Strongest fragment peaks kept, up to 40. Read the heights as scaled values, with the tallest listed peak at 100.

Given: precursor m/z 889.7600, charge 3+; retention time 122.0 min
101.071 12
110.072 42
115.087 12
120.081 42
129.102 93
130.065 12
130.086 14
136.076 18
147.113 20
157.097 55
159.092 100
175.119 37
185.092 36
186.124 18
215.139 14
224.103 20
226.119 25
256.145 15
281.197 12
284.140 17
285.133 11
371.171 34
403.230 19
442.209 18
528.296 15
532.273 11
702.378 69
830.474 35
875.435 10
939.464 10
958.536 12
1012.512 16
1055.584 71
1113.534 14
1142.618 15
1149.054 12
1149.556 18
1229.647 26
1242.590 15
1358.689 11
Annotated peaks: {"y1 +R": 175.119, "y3 +VE": 403.230, "y4 +E": 532.273, "y6 +GL": 702.378, "y7 +K": 830.474, "y8 +Q": 958.536, "y9 +P": 1055.584, "y9^2": 528.296, "y10 +S": 1142.618, "y11 +S": 1229.647, "y12 +E": 1358.689, "y17^2": 1012.512, "y19^2 +SD": 1113.534, "y20^2 +A": 1149.054, "b2 +SP": 185.092, "b3 +W": 371.171, "b4 +A": 442.209, "a2": 157.097, "internal KG": 186.124, "internal PQ": 226.119, "internal PW-CO": 256.145, "internal PW": 284.140, "imm. Q": 101.071, "imm. F": 120.081, "imm. W": 159.092, "y20^2 iso1": 1149.556}
Likeliest peptide: SPWASDFKDFQESSPQKGLEVER - 0.99
Modified residues: none | Formula: C118H175N31O40 | Theoretical neutral mass: 2666.2613 Da | Mass error: -1.2 ppm | Share of listed intensity explained: 71% | From protein: Microtubule-associated protein 1A (MAP1A, P78559) | Residues: 1749-1771 | Order taken from the database: S1-P2, S5-D6, F7-Q11, G18-L19, V21-E22

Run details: Organism of origin: Homo sapiens. Conditions of this sample: material: primary fibroblasts; treatment: untreated control; extract: cytoplasmic fraction; method: LC-MS/MS data-dependent, Q Exactive, label-free. The enzyme used for digestion was trypsin. For these spectra the fragmentation method was HCD.